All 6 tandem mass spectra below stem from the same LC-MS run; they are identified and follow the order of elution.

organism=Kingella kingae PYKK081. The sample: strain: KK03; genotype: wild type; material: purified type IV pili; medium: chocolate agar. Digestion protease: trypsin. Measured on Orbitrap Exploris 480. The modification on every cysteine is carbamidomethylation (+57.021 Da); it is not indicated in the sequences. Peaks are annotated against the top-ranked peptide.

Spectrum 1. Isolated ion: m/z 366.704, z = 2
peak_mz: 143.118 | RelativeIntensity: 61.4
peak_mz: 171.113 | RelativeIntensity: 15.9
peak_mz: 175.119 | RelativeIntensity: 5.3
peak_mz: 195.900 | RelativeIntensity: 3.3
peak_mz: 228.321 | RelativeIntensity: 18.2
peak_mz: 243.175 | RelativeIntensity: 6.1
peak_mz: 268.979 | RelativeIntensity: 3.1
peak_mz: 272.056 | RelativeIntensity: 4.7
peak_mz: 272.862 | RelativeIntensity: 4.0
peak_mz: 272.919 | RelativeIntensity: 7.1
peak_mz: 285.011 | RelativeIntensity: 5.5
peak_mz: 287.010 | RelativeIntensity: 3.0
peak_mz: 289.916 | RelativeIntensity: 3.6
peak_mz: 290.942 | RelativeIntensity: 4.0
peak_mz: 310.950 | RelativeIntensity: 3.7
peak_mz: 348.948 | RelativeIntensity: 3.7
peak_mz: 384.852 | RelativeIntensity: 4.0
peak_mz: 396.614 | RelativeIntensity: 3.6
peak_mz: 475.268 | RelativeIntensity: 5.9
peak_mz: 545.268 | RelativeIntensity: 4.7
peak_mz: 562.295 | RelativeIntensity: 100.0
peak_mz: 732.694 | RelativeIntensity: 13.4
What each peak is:
143.12  a2
171.11  b2
175.12  y1
475.27  y5
545.27  y6-NH3
562.30  y6
Potential peptides:
- AVSGSGVR, very likely
Cleavages seen: 3 of 7
Neutral mass: 731.393 Da

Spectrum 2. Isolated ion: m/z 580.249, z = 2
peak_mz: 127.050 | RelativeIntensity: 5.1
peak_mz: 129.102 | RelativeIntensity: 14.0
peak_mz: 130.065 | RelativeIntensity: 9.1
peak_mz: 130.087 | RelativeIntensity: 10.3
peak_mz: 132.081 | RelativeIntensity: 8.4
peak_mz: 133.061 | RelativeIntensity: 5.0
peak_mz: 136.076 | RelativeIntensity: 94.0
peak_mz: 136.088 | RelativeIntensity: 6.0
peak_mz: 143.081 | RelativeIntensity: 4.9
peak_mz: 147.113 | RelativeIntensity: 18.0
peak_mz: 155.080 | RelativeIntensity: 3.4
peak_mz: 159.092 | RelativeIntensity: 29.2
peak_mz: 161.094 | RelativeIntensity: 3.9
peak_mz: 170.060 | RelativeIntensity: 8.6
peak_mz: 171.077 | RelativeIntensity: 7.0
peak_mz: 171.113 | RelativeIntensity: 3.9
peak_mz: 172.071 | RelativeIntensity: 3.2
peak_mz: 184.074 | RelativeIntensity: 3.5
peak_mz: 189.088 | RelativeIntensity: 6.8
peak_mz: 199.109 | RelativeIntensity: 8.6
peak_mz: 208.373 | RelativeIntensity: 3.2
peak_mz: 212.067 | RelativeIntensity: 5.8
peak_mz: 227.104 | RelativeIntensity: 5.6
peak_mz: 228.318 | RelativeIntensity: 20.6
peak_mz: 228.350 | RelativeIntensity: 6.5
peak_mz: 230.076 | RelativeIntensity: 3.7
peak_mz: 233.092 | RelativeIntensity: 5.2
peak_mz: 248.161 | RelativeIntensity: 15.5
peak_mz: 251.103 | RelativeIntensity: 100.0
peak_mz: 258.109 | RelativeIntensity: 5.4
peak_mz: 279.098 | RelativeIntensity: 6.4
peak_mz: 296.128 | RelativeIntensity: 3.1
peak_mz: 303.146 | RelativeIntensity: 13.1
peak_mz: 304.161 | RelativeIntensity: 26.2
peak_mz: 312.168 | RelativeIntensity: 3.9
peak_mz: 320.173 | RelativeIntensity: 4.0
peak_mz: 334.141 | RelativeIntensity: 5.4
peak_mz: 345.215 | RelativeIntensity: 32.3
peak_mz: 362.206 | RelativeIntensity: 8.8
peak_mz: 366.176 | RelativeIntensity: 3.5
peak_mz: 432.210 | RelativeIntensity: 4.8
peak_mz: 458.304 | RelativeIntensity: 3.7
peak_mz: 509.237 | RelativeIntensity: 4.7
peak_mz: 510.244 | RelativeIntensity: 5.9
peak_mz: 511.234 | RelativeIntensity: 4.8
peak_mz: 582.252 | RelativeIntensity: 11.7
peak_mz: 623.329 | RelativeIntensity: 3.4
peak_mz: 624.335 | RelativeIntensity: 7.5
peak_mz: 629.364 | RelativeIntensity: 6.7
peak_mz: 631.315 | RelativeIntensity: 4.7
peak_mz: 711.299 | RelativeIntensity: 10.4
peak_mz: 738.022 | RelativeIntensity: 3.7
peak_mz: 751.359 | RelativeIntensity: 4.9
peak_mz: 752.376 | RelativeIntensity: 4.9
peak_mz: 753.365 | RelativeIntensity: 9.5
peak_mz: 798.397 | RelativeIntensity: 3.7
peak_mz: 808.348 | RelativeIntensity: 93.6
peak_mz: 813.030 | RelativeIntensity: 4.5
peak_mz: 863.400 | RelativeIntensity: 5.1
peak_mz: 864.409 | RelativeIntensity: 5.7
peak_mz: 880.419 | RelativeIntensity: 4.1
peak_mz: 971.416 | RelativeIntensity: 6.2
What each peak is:
136.08  imm Y
161.09  a2
171.08  b2-H2O
189.09  b2
304.16  y2
334.14  b3-H2O
582.25  y4
711.30  y5
808.35  y6
971.42  y7
Potential peptides:
- STYPEYDER, near certain
Cleavages seen: 5 of 8
Neutral mass: 1158.483 Da

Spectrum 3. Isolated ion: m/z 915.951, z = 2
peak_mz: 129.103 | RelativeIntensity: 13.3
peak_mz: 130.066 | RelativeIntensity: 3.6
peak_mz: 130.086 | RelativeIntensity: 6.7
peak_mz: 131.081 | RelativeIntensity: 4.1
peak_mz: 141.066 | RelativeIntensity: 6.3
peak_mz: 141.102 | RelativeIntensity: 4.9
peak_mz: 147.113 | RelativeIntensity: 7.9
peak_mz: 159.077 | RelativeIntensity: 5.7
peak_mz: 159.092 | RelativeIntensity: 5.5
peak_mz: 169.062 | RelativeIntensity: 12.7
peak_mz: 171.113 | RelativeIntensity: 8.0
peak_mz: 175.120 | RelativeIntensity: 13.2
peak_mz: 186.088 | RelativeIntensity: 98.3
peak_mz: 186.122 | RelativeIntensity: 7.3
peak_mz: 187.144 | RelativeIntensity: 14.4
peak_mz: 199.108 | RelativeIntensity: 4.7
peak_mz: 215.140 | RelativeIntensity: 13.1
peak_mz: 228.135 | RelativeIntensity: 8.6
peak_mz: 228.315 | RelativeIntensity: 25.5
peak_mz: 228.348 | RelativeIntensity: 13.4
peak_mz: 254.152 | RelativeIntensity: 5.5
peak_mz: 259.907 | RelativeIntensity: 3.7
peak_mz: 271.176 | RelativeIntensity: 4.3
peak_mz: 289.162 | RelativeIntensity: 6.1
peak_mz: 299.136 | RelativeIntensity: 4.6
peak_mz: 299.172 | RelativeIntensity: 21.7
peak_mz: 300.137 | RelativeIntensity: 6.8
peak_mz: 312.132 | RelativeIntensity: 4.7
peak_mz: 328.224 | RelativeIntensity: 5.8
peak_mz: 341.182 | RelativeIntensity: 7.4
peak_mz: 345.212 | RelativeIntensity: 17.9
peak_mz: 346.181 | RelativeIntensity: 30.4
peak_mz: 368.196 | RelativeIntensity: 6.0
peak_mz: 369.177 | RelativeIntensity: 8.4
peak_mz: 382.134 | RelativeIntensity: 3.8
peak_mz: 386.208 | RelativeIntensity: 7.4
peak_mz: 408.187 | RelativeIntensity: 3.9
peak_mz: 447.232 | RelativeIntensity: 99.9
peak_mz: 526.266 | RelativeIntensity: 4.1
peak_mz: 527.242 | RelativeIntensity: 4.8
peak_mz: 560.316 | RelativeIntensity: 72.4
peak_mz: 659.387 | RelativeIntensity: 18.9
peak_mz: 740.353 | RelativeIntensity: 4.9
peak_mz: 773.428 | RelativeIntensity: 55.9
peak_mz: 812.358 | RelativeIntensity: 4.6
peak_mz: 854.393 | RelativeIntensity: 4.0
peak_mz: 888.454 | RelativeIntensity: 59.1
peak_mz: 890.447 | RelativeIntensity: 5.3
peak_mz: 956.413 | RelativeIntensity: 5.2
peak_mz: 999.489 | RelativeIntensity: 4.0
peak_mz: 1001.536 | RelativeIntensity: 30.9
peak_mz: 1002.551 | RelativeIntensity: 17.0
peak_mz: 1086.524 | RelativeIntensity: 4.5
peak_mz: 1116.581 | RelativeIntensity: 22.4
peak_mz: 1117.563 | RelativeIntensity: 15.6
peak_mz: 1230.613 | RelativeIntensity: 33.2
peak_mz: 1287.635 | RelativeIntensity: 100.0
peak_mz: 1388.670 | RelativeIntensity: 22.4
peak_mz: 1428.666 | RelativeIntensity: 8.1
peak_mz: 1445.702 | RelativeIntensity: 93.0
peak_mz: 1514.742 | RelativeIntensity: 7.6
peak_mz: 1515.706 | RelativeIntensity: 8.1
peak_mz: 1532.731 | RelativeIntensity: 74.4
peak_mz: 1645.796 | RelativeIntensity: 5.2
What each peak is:
131.08  int GT-CO
141.07  int GT-H2O
159.08  int GT
169.06  b2-NH3
175.12  y1
186.09  b2
187.14  int IT-CO
215.14  int IT
228.14  int NL
271.18  a3
289.16  y2
299.17  b3
346.18  y3
368.20  b4-H2O
369.18  b4-NH3
386.21  b4
447.23  y4
526.27  b6-H2O
527.24  b6-NH3
560.32  y5
659.39  y6
773.43  y7
812.36  b9-H2O
888.45  y8
1001.54  y9
1116.58  y10
1230.61  y11
1287.64  y12
1388.67  y13
1428.67  y14-NH3
1445.70  y14
1514.74  y15-H2O
1515.71  y15-NH3
1532.73  y15
1645.80  y16
Potential peptides:
- ANLSGTGNDLDNVITGNR, near certain
Cleavages seen: 16 of 17
Neutral mass: 1829.887 Da

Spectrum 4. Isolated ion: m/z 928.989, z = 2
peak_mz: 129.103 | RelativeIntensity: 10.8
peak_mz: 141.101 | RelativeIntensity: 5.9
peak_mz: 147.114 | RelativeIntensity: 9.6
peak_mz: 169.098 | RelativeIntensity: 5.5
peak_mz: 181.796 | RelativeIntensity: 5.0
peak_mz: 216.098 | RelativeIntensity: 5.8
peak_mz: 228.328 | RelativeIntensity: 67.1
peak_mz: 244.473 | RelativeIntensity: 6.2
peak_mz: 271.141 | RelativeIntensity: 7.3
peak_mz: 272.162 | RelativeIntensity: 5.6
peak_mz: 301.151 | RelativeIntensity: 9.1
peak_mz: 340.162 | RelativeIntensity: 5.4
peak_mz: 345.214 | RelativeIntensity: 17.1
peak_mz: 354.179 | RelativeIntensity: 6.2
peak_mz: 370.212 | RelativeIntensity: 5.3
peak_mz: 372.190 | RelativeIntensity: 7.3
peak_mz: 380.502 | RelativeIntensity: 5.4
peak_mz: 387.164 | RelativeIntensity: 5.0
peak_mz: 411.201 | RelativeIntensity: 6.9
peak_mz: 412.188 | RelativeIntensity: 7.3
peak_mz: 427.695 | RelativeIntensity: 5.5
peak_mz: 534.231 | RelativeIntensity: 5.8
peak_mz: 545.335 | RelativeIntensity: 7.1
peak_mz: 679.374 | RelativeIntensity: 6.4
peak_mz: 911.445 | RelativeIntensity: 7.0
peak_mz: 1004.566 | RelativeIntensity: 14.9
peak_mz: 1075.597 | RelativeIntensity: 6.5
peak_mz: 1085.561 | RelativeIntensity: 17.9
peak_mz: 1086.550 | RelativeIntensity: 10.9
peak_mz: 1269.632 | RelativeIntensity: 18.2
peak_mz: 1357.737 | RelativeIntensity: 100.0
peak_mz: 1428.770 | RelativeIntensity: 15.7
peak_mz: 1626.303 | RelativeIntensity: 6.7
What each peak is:
129.10  y1-H2O
141.10  int AP-CO
147.11  y1
169.10  int AP
216.10  int QS
271.14  b3
340.16  b4-H2O
354.18  int APAN
411.20  b5-H2O
412.19  b5-NH3
545.34  y5
679.37  y14^2+
1004.57  y10
1075.60  y11
1357.74  y14
1428.77  y15
Potential peptides:
- AAQSAAPANAGTTSLGDLLK, very likely
Cleavages seen: 7 of 19
Neutral mass: 1855.963 Da

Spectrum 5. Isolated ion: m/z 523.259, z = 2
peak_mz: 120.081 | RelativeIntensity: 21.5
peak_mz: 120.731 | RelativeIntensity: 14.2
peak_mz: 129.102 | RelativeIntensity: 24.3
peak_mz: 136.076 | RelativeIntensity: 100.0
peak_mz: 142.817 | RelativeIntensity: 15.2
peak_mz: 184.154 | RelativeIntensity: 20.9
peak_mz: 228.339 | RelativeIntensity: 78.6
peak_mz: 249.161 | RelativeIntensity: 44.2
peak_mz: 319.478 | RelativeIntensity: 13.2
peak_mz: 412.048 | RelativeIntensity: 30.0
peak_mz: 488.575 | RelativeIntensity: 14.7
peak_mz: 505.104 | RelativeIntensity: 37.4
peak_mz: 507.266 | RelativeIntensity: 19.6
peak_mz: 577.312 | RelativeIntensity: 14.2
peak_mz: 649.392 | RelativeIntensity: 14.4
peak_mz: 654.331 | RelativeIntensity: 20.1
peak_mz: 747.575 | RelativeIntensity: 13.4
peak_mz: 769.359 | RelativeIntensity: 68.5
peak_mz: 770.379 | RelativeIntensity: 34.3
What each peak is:
120.08  imm F
136.08  imm Y
249.16  a2
507.27  y4
654.33  y5
769.36  y6
Potential peptides:
- YLDFAFNR, very likely
Cleavages seen: 3 of 7
Neutral mass: 1044.503 Da

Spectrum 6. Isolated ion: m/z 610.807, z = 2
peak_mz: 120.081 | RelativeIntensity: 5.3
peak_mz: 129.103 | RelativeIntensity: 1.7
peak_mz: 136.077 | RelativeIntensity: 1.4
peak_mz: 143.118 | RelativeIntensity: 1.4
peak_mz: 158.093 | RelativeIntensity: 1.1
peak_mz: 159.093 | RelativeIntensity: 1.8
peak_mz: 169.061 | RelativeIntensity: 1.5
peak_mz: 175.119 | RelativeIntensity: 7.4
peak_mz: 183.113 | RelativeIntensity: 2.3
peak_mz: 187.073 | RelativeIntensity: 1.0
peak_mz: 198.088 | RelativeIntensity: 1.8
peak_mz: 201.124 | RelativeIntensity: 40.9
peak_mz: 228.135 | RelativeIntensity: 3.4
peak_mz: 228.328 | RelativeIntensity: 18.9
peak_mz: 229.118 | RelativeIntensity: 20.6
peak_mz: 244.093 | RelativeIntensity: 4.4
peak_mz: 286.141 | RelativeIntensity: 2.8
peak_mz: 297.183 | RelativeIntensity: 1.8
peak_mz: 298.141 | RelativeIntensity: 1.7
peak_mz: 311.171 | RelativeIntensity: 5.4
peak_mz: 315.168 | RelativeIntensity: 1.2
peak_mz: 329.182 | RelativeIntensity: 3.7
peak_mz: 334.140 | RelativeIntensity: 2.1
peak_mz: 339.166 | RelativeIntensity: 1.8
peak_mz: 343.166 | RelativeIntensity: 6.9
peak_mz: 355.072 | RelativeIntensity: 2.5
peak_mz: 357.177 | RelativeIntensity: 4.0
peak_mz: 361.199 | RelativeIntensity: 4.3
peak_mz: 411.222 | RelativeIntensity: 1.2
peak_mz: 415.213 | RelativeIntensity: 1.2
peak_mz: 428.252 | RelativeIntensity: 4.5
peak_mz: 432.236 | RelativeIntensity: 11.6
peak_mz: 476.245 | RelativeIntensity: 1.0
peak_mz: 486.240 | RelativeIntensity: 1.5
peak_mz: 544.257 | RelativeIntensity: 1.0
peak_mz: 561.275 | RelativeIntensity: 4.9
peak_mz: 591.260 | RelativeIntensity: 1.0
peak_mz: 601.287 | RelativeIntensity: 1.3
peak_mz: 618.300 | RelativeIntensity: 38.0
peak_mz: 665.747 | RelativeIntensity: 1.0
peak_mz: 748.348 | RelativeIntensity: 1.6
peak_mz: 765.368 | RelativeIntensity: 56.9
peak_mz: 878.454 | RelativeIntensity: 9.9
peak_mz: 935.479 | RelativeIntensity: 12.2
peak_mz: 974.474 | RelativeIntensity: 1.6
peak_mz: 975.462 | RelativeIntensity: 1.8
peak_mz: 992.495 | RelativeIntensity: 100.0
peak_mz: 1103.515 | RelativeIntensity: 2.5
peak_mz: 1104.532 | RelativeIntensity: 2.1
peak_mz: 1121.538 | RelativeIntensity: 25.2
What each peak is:
120.08  imm F
158.09  y1-NH3
159.09  imm W
169.06  int EG-H2O
175.12  y1
187.07  int EG
201.12  a2
228.14  int GGL
229.12  b2
244.09  int EGG
286.14  b3
315.17  a4
334.14  int FGE
343.17  b4
357.18  int EGGL
361.20  y2
415.21  y3-NH3
432.24  y3
544.26  y4-NH3
561.28  y4
618.30  y5
748.35  y6-NH3
765.37  y6
878.45  y7
935.48  y8
975.46  y9-NH3
992.50  y9
1121.54  y10
Potential peptides:
- VEGGLFGEAWR, near certain
Cleavages seen: 10 of 10
Neutral mass: 1219.599 Da